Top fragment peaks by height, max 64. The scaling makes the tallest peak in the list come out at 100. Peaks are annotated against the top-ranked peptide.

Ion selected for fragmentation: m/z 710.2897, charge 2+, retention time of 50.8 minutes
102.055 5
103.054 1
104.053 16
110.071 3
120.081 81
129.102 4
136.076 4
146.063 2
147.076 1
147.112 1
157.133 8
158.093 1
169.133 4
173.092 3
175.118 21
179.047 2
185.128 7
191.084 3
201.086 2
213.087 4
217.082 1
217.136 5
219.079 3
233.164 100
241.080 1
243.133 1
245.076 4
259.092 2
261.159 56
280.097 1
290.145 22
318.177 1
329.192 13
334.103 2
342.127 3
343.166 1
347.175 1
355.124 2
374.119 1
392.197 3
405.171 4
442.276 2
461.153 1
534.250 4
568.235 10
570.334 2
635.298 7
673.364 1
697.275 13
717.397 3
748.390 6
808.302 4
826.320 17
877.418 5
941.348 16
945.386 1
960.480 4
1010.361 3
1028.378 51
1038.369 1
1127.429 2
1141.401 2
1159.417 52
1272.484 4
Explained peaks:
- 175.12: y1
- 290.15: y2
- 405.17: y3
- 568.24: y4
- 697.28: y5
- 826.32: y6
- 941.35: y7
- 1028.38: y8
- 1159.42: y9
- 261.16: b2
- 392.20: b3
- 158.09: y1-NH3
- 808.30: y6-H2O
- 1010.36: y8-H2O
- 1141.40: y9-H2O
- 233.16: a2
- 191.08: internal MS-CO
- 217.08: internal DE-CO
- 219.08: internal MS
- 241.08: internal EE-H2O
- 245.08: internal DE
- 259.09: internal EE
- 334.10: internal MSD
- 374.12: internal DEE
- 461.15: internal SDEE
- 102.06: E immonium
- 104.05: M immonium
- 120.08: F immonium
- 136.08: Y immonium
Proposed sequence: FLMSDEEYDDR
ID confidence: secure
Formula: C60H86N14O24S; Error: -0.8 ppm; Share of listed intensity explained: 82%; Cleavages seen: 9 of 10; Observed mass: 1418.565 Da; Residues whose order the peaks leave open: F1-L2

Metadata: The sample was prepared from Homo sapiens. Sample conditions: strain: K562; treatment: none (nuclear proteome); extract: nuclear extract, FASP digest; method: label-free, SAX fractionation; fraction: SAX pH 3. Precursor fragmentation: HCD.